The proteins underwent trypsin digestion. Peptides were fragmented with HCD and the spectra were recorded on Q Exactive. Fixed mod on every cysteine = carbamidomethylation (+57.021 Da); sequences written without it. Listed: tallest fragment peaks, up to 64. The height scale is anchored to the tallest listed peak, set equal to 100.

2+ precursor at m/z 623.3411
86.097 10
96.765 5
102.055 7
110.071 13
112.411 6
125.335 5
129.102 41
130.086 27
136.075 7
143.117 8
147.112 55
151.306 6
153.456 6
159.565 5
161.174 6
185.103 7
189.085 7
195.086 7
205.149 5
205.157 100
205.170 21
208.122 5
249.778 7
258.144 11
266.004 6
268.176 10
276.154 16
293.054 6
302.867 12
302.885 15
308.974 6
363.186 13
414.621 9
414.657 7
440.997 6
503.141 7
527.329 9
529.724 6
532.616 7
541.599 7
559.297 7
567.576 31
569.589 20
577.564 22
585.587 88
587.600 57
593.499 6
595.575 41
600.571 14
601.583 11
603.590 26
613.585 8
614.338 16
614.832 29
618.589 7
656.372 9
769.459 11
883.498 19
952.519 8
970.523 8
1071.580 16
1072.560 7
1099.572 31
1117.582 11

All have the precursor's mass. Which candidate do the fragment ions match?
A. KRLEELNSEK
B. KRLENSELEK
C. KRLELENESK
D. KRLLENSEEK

Candidate A, KRLEELNSEK.

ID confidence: 99%
Assignments: immonium L/I = 86.097, immonium E = 102.055, y1-H2O = 129.102, y1-NH3 = 130.086, y1 = 147.112, y2-H2O = 258.144, b2-NH3 = 268.176, y2 = 276.154, y3 = 363.186, b4 = 527.329, y9(2+) = 559.297, p-H2O(2+) = 614.338, p-NH3(2+) = 614.832, b5 = 656.372, b6 = 769.459, b7 = 883.498, b8-H2O = 952.519, b8 = 970.523, a9 = 1071.580, b9 = 1099.572, y9 = 1117.582